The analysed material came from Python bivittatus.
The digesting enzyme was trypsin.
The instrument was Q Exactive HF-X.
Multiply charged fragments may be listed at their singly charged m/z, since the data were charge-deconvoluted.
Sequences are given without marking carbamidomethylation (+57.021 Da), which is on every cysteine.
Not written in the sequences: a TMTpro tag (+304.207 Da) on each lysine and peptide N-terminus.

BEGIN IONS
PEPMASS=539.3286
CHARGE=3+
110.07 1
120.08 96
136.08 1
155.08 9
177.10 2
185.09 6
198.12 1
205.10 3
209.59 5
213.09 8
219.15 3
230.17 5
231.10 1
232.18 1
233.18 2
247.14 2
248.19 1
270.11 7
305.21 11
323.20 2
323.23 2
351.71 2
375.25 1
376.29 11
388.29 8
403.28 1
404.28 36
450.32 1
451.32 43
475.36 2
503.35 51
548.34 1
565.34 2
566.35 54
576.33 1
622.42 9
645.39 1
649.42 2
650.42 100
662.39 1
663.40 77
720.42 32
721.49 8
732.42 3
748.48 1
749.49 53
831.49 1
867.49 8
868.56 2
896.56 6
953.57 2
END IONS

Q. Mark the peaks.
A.
451.32	y1
566.35	y2
663.40	y3
720.42	y4
867.49	y5
404.28	b1
503.35	b2
650.42	b3
749.49	b4
896.56	b5
953.57	b6
548.34	y2-H2O
645.39	y3-H2O
323.20	y3-H2O(2+)
351.71	y4-H2O(2+)
376.29	a1
475.36	a2
622.42	a3
721.49	a4
868.56	a5
155.08	int(GP)
177.10	int(FG-CO)
185.09	int(PD-CO)
205.10	int(FG)
213.09	int(PD)
219.15	int(VF-CO)
247.14	int(VF)
270.11	int(GPD)
120.08	imm. F
305.21	cleaved tag

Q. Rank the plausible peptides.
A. VVFVFGPDK - confident

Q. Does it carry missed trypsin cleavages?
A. Missed cleavages: none.

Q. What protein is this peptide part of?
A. Peroxiredoxin-6 (PRDX6, A0A9F2N7J1), residues 132 to 140.

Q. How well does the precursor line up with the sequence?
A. m/z calculated: 539.3283. Resulting error: +0.6 ppm.